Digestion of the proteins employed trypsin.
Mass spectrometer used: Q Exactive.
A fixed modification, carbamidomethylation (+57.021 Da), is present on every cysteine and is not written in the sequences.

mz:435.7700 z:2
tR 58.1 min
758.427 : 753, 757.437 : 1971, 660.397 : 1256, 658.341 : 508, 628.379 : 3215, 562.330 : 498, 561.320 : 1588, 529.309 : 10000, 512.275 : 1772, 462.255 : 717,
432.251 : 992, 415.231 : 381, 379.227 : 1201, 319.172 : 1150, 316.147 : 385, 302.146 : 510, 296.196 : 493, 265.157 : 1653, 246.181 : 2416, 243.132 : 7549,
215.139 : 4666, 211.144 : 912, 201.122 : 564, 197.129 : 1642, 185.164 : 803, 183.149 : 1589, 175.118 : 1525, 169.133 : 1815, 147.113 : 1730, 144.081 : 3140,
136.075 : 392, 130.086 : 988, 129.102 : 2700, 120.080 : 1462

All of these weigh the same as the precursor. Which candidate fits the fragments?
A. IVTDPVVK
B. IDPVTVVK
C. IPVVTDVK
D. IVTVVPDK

Candidate C, IPVVTDVK. Series b and y, matched ions: 4 for A, 4 for B, 8 for C and 3 for D.

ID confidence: strong
Explained peaks: y1-18 = 129.102 | y1-17 = 130.086 | y1 = 147.113 | a2 = 183.149 | b2 = 211.144 | y2 = 246.181 | int PVV = 296.196 | int VTD = 316.147 | y7^2 = 379.227 | y4 = 462.255 | int PVVTD = 512.275 | y5 = 561.320 | y6 = 660.397 | y7 = 757.437